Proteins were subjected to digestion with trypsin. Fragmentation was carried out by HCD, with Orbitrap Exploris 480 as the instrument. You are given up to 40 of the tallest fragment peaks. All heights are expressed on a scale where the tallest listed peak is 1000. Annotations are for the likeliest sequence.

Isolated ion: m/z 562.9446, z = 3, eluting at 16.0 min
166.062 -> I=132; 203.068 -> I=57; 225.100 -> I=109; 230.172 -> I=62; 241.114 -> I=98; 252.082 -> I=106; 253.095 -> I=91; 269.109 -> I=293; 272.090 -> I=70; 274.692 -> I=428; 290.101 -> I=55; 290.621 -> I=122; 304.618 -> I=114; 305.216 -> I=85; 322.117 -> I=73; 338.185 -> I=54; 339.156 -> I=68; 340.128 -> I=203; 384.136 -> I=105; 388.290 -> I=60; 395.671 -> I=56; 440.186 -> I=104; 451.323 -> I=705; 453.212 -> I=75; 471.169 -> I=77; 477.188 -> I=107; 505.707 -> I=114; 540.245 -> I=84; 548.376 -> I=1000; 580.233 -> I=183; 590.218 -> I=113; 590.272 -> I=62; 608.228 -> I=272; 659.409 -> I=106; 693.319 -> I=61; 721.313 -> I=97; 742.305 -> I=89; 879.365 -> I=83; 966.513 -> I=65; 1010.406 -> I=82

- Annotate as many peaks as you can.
  451.32 y1+, 548.38 y2+, 274.69 y2++, 339.16 b5++, 879.37 b7+, 440.19 b7++, 1010.41 b8+, 505.71 b8++, 659.41 y3-H2O+, 203.07 internal DS, 305.22 tag ion

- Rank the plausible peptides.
  1. (ac)-MSRPYDSMEPK(tmtpro), probable, 85%

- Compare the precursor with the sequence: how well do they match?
  Calculated m/z: 562.9432; error: +2.5 ppm.

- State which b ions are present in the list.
  b5, b7 and b8.

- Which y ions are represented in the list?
  y1 and y2.

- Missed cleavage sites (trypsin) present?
  Count: 0.